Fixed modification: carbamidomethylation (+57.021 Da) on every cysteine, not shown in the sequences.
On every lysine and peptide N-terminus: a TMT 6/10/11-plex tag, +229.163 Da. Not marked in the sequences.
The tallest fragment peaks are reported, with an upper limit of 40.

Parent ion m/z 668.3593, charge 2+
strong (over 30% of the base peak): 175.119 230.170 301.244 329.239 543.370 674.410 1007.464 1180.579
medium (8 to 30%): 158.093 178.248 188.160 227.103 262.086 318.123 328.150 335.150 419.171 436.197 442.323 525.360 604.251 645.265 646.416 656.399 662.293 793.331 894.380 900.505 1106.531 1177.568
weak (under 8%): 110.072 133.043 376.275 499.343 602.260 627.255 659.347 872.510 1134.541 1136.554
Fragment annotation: imm(C(cam)) at 133.043, y1-NH3 at 158.093, y1 at 175.119, PE internal at 227.103, whole tag at 230.170, TC internal at 262.086, a1 at 301.244, y2-NH3 at 318.123, PET internal at 328.150, b1 at 329.239, y2 at 335.150, y3-NH3 at 419.171, y3 at 436.197, b2 at 442.323, b3-H2O at 525.360, b3 at 543.370, y5-NH3 at 645.265, a4 at 646.416, b4-H2O at 656.399, parent-H2O^2 at 659.347, y5 at 662.293, b4 at 674.410, y6 at 793.331, a6 at 872.510, y7 at 894.380, b6 at 900.505, y8 at 1007.464
Leading candidate: VLTMPETCR
Confidence: 0.90
PTMs: only the fixed ones
Calculated monoisotopic mass: 1334.6889 Da
Explained intensity: 77%
Bond coverage: 7 of 8
Source protein: 26S proteasome non-ATPase regulatory subunit 1 (PSMD1, Q99460)
Taxon: Homo sapiens
Measured neutral mass: 1334.704 Da
Order not fixed by the main ion series: P5-E6

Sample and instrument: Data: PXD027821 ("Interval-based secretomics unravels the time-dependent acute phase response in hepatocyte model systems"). Sample organism: Homo sapiens. Conditions of this sample: material: secretome (cell culture supernatant). Peptides were generated by digestion with trypsin. Data were collected on Q Exactive.